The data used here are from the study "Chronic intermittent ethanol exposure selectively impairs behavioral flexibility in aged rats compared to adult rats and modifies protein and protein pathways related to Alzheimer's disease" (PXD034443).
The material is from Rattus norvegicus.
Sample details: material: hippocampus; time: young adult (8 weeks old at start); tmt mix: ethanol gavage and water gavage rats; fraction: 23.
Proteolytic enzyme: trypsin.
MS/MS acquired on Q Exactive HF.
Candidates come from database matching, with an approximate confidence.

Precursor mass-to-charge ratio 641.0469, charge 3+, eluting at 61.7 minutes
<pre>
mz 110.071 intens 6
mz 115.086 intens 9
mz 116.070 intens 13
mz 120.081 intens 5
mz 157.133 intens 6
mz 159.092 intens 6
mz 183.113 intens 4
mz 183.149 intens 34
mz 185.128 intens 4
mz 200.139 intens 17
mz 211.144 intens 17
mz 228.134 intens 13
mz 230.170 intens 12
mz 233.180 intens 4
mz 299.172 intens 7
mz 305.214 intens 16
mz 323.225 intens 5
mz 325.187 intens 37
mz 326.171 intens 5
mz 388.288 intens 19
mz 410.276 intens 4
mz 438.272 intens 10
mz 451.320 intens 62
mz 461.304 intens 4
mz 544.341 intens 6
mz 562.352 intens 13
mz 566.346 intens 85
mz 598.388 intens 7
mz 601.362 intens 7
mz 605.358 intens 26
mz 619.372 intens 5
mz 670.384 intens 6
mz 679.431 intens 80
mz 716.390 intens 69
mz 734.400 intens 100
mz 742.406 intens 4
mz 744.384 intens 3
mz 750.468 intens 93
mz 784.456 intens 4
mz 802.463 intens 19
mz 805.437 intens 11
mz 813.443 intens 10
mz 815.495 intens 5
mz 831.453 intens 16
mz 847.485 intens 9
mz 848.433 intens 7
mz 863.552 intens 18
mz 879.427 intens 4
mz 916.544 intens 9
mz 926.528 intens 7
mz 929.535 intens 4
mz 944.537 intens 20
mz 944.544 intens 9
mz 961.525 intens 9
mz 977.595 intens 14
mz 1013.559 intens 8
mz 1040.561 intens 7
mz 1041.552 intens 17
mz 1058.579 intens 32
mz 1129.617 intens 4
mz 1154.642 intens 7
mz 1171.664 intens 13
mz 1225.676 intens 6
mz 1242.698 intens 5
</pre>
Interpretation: EK(tmtpro)GDPLNIAIDK(tmtpro)
Match probability: 99%
Theoretical neutral mass: 1920.1177 Da; Error: +0.6 ppm; Matched intensity: 81%; Bond coverage: 10 of 11; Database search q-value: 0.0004; Protein: Catenin alpha-2 (Ctnna2, A0ABK0LFY4); Protein positions: 370-381; Taxon: Rattus norvegicus
Assignments: 734.400 b_4 | 750.468 y_4 | 566.346 y_2 | 679.431 y_3 | 716.390 b_4-H2O | 451.320 y_1 | 325.187 int(PLN) | 183.149 int(PL-CO) | 1058.579 b_7 | 605.358 int(K(tmtpro)GD) | 944.537 b_6 | 863.552 y_5 | 200.139 int(LN-CO) | 1041.552 b_7-NH3 | 211.144 int(PL) | 305.214 cleaved tag | 831.453 b_5 | 977.595 y_6 | 228.134 int(LN) | 1171.664 b_8 | 562.352 b_2 | 813.443 b_5-H2O | 438.272 int(PLNI) | 916.544 a_6 | 299.172 int(NIA) | 601.362 b_3-H2O | 1040.561 b_7-H2O | 1154.642 b_8-NH3 | 926.528 b_6-H2O | 157.133 int(IA-CO) | 544.341 b_2-H2O | 1225.676 b_9-NH3 | 326.171 int(DPL) | 1242.698 b_9 | 619.372 b_3 | 185.128 int(IA)